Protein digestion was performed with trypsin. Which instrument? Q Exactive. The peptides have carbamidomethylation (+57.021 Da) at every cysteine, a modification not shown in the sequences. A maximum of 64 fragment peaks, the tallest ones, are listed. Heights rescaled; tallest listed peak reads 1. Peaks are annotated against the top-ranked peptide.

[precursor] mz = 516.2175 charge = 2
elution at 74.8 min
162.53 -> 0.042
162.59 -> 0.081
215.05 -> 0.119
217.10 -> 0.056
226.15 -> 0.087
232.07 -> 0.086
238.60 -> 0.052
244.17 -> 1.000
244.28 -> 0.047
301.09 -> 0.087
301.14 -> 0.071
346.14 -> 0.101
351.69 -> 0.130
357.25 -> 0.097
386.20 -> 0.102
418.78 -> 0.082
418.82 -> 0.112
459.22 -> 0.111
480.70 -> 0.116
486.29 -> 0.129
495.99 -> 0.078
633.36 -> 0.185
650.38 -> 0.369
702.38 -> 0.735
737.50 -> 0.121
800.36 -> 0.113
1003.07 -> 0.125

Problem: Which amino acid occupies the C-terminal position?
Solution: Lysine, written K.

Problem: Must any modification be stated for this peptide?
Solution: Yes, namely phosphorylation on S3.

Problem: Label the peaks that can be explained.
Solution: [(226.15, "y2-H2O"), (232.07, "b2"), (244.17, "y2"), (301.09, "b3-H3PO4"), (351.69, "y6-H3PO4²⁺"), (357.25, "y3"), (480.70, "y7²⁺"), (486.29, "y4"), (633.36, "y5"), (702.38, "y6-H3PO4"), (800.36, "y6")]

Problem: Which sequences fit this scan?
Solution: ACS[Phospho]FELPK, confident

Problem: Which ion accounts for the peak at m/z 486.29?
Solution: The signal at m/z 486.29 is annotated y4: the last 4 residues (ELPK), charge 1+.

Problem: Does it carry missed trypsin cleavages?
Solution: Count: 0.

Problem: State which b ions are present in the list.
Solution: b2.

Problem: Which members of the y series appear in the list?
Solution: y2, y3, y4, y5, y6 and y7.